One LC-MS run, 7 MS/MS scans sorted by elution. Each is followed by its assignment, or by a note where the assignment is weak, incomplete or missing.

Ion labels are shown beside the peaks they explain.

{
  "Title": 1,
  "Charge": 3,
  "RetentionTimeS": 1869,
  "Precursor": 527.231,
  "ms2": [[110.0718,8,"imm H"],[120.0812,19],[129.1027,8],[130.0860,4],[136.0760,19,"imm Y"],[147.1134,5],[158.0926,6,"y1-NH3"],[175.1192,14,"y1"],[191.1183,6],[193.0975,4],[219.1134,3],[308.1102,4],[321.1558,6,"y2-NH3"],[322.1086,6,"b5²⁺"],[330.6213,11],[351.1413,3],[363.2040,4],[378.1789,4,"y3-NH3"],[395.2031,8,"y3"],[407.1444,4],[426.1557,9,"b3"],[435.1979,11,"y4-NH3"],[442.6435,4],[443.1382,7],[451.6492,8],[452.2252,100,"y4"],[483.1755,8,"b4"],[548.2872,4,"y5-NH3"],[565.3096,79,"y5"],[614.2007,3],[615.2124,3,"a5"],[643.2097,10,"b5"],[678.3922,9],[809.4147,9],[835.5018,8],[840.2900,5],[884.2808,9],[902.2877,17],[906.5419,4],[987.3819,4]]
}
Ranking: {"C[Carbamidomethyl]QHGC[Carbamidomethyl]QNELGGYR at M+1": "90%"}
Modified residues: carbamidomethylation on C1 and carbamidomethylation on C5 | Calculated monoisotopic mass: 1577.6463 Da | Explained intensity: 64% | Bonds covered: 7 of 12 | Order taken from the database: C1-H3, Q6-E8, G11-Y12

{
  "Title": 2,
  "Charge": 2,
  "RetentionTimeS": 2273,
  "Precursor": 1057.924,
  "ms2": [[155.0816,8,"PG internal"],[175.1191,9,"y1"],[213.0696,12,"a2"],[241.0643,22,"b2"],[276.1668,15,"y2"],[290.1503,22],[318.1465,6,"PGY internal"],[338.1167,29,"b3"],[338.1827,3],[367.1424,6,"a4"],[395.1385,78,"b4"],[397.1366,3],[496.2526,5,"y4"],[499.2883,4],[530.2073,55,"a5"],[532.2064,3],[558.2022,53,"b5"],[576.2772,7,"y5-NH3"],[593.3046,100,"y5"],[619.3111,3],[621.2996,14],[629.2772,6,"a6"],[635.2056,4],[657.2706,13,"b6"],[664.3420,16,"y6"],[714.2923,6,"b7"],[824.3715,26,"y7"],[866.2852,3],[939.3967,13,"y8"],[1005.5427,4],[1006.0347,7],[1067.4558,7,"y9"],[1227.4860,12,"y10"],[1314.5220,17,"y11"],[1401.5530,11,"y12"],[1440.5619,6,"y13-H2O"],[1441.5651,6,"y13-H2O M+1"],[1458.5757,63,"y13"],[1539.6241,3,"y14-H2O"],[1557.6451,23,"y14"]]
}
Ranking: {"C[Pyro-carbamidomethyl]PPGYVGSSC[Carbamidomethyl]QDC[Carbamidomethyl]APGYTR": "75%"}

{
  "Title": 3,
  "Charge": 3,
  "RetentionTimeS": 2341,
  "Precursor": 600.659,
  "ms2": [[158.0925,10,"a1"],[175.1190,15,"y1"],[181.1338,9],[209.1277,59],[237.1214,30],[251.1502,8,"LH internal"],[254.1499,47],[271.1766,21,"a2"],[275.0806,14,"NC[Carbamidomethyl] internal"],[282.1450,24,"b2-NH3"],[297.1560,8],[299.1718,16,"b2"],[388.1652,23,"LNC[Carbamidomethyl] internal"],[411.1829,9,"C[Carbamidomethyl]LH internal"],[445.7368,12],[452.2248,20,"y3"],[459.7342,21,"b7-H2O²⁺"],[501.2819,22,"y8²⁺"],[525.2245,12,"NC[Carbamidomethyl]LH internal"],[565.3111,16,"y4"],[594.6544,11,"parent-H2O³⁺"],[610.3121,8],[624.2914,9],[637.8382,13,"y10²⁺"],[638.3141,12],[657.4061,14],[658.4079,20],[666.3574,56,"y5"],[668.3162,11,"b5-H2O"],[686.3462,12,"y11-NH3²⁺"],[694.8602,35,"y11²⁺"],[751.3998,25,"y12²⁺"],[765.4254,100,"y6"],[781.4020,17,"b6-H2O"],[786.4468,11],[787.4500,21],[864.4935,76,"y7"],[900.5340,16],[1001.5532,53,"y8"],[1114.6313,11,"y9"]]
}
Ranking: {"[Carbamidomethyl]-QLLNC[Carbamidomethyl]LHVVTLYNR": "65%"}

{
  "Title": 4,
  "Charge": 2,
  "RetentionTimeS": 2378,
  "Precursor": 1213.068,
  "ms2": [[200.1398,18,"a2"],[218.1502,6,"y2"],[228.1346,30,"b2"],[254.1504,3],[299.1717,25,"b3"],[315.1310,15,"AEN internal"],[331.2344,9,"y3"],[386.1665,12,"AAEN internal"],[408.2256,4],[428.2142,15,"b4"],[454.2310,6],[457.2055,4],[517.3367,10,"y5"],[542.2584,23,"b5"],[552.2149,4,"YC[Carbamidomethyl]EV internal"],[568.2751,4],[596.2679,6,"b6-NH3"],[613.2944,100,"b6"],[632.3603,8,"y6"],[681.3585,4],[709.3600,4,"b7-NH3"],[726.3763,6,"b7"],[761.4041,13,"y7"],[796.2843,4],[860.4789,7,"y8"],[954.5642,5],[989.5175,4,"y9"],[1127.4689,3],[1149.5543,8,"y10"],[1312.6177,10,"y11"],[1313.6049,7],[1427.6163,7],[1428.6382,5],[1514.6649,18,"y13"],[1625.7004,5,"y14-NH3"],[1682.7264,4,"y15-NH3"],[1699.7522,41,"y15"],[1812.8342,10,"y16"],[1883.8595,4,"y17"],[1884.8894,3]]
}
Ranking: {"[Carbamidomethyl]-VAAENAIGQSDYC[Carbamidomethyl]EVEDSVLAK": "70%"}

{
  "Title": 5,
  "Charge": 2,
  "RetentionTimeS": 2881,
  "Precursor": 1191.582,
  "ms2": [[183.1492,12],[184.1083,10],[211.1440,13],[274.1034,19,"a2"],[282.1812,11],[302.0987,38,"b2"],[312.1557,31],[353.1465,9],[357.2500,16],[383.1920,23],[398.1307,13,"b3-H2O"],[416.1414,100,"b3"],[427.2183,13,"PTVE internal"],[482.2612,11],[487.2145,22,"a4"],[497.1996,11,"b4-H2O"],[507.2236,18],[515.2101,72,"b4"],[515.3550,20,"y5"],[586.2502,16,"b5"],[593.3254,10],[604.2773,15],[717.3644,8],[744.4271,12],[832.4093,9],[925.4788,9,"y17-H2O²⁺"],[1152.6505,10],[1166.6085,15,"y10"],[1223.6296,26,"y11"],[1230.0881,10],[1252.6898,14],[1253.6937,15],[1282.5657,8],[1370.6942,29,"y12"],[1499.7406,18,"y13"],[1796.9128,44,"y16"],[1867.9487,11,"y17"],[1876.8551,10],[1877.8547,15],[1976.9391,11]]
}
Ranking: {"[Carbamidomethyl]-DENVAPTVEFGPEYFDGVVIK": "35%"}

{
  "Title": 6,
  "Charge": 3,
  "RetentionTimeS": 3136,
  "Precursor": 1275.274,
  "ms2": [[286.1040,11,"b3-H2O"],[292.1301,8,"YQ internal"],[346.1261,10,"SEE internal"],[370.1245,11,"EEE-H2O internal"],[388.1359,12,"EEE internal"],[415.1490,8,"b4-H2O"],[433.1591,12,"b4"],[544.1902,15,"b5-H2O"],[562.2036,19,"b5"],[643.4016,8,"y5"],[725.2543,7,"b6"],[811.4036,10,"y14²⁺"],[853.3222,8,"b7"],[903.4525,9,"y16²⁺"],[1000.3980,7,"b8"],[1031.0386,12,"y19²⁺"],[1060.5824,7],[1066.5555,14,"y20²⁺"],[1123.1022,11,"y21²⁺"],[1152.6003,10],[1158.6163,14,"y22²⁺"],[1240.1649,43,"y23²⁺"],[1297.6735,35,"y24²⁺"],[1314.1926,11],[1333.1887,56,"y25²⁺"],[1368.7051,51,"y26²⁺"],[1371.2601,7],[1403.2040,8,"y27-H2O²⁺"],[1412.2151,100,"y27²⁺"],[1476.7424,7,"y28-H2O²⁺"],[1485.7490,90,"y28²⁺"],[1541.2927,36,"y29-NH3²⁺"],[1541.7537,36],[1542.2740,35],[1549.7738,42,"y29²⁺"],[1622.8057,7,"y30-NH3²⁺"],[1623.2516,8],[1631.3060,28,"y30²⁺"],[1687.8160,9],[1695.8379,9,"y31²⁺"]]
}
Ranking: {"SSEEEYQFSAADYALAAALALTASSETSWEAQLRR at M+1": "90%"}
Modified residues: none | Calculated monoisotopic mass: 3821.8020 Da | Explained intensity: 85% | Bonds covered: 16 of 34 | Order taken from the database: S1-E4, A17-L19, A20-L21, T22-E30, A31-R35

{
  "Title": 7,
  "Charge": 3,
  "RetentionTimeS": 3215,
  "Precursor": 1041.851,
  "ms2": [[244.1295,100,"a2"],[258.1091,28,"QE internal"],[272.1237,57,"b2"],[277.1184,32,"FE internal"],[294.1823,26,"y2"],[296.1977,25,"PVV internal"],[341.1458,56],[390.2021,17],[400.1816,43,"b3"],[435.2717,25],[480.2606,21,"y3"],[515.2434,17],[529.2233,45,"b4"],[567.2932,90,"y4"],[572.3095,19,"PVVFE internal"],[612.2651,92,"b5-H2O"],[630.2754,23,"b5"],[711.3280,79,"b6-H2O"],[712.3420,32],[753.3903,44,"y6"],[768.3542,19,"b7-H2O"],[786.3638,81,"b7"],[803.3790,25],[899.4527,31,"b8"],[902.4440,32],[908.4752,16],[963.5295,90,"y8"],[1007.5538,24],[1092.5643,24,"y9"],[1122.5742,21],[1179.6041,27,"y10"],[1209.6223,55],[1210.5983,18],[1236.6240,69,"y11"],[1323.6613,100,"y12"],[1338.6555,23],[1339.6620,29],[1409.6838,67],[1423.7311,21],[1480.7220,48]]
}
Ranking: {"[Carbamidomethyl]-DVQETVGLPVVFEC[Carbamidomethyl]AVSGSEPISVSWFK": "75%"}

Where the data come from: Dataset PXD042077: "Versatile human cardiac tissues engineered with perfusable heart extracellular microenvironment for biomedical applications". Sample species: Sus scrofa domesticus. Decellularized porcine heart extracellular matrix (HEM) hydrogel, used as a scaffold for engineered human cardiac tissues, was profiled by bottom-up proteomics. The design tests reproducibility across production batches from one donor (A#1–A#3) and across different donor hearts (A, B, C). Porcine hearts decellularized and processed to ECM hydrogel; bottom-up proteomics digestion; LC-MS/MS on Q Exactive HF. Recorded for this sample: material: decellularized heart extracellular matrix hydrogel. Proteolysis was carried out with trypsin. MS2 spectra: HCD, acquired on Q Exactive HF.